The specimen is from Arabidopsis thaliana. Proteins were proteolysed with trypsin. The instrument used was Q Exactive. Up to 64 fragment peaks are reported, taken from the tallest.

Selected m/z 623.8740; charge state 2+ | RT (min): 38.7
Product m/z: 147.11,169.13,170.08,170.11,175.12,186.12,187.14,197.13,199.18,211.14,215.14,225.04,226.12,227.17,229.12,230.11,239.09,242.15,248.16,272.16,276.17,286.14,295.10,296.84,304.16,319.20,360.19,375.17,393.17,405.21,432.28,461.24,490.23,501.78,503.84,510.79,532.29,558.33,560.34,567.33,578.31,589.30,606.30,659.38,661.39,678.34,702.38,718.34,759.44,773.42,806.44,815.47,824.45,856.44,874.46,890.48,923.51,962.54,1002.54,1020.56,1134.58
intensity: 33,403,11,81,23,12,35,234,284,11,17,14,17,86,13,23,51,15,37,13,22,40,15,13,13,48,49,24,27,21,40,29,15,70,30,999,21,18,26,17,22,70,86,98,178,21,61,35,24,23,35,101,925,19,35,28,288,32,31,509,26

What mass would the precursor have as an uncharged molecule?
Neutral mass: 1245.733 Da; formula: (m/z − 1.00728) × 2.

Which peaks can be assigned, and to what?
147.11 y1+ +K; 248.16 y2+ +T; 319.20 y3+ +A; 432.28 y4+ +I; 560.34 y5+ +Q; 661.39 y6+ +T; 824.45 y7+ +Y; 923.51 y8+ +V; 1020.56 y9+ +P; 510.79 y9++; 567.33 y10++ +L; 227.17 b2+ +LL; 815.47 b7+; 806.44 y7-H2O+; 501.78 y9-H2O++; 199.18 a2+; 169.13 int. PV-CO; 197.13 int. PV; 211.14 int. LP; 230.11 int. TQ; 242.15 int. QI; 360.19 int. PVY; 375.17 int. YTQ-H2O; 393.17 int. YTQ; 461.24 int. PVYT; 589.30 int. PVYTQ; 702.38 int. PVYTQI

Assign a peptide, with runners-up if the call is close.
LLPVYTQIATK
Conf.: 0.99